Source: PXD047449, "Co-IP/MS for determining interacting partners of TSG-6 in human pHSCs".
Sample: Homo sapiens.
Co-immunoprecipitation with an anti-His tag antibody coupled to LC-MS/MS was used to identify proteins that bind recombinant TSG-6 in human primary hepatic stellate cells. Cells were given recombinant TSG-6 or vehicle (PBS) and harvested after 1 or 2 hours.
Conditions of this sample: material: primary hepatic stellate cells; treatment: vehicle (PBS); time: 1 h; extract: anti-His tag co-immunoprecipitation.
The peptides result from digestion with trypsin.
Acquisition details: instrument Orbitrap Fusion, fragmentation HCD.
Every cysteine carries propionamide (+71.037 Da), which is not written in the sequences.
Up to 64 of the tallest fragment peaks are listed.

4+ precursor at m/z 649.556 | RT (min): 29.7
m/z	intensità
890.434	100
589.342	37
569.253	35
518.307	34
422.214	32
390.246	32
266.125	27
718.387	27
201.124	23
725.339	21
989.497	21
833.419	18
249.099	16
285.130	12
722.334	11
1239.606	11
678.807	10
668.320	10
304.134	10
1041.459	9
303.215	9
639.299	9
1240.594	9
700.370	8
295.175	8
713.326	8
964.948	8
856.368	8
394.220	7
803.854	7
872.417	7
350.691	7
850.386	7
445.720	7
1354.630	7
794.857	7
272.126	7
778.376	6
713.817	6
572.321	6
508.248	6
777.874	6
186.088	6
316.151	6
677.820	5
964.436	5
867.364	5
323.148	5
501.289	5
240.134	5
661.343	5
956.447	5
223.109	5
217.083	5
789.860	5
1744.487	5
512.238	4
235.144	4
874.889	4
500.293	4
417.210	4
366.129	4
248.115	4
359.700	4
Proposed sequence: HQGVM[+15.9949]VGMGQK[+72.0211]DSYVGDEAQSKR [75%]
Observed mass: 2594.195 Da
Fragment assignments:
  303.215 y2
  390.246 y3
  518.307 y4
  589.342 y5
  295.175 y5^2
  718.387 y6
  359.700 y6^2
  240.134 y6^3
  833.419 y7
  417.210 y7^2
  890.434 y8
  445.720 y8^2
  989.497 y9
  1239.606 y11
  1354.630 y12
  677.820 y12^2
  777.874 y13^2
  964.436 y17^2
  266.125 b2
  323.148 b3
  422.214 b4
  569.253 b5
  285.130 b5^2
  668.320 b6
  725.339 b7
  856.368 b8
  1041.459 b10
  678.807 b12^2
  722.334 b13^2
  803.854 b14^2
  500.293 y4-H2O
  572.321 y5-NH3
  700.370 y6-H2O
  350.691 y6-H2O^2
  872.417 y8-H2O
  248.115 b2-H2O
  249.099 b2-NH3
  661.343 b7-CH4SO
  512.238 b10-H2O^2
  713.326 b13-H2O^2
  713.817 b13-NH3^2
  794.857 b14-H2O^2
  394.220 a4
  186.088 internal QG
  272.126 internal VGD
  304.134 internal GVM[+15.9949]
  316.151 internal K[+72.0211]D
  366.129 internal DSY
  778.376 y13^2 isotope